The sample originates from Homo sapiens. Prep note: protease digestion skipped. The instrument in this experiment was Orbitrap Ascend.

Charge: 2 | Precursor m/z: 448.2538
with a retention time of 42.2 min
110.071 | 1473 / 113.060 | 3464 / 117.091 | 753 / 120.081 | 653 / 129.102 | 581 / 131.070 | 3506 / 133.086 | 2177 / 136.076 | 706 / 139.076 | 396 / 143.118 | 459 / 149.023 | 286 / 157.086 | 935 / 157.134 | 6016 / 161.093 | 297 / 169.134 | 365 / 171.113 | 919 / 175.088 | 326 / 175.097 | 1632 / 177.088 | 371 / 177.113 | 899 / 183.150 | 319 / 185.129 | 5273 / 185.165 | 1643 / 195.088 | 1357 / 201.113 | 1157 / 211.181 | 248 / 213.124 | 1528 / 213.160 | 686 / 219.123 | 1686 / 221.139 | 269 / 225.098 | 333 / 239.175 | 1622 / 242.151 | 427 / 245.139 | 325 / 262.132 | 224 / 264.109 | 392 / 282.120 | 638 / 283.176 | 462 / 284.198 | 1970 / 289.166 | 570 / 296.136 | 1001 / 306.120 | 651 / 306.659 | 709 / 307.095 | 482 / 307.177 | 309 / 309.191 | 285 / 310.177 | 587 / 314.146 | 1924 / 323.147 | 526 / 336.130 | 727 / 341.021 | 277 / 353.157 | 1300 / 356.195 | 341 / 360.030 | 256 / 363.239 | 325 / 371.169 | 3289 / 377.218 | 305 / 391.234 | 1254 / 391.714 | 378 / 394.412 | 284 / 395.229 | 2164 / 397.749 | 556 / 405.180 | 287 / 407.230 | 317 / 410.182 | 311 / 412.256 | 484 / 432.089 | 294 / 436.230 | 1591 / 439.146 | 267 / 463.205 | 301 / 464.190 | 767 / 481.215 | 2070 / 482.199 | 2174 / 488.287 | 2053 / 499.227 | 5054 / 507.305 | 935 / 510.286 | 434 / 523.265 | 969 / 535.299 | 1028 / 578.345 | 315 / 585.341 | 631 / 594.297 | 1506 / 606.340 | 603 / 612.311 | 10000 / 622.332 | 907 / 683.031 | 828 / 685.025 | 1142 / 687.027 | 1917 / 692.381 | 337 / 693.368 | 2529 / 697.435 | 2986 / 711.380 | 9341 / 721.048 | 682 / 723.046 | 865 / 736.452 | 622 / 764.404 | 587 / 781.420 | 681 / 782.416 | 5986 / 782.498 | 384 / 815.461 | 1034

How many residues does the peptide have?
It contains 9 residues.

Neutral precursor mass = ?
894.493 Da, which is the difference m/z − 1.00728 multiplied by 2.

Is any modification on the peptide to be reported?
Negative.

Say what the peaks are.
177.088 y2
314.146 y3
371.169 y4
499.227 y5
612.311 y6
306.659 y6 2+
711.380 y7
356.195 y7 2+
782.416 y8
391.714 y8 2+
185.129 b2
284.198 b3
296.136 y3-H2O
353.157 y4-H2O
481.215 y5-H2O
482.199 y5-NH3
594.297 y6-H2O
693.368 y7-H2O
764.404 y8-H2O
157.134 a2
143.118 internal AV-CO
171.113 internal AV
185.165 internal VL-CO
195.088 internal GH
213.160 internal VL
225.098 internal HS
242.151 internal LQ
264.109 internal GHS-H2O
282.120 internal GHS
323.147 internal QGH
410.182 internal QGHS
412.256 internal AVLQ
436.230 internal LQGH
110.071 immonium H

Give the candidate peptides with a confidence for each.
1. LAVLQGHSA: secure

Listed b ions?
b2 and b3.

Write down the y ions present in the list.
y2, y3, y4, y5, y6, y7 and y8.

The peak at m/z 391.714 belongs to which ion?
The peak at m/z 391.714 belongs to y8 2+, i.e. the last 8 residues (AVLQGHSA), charge 2+.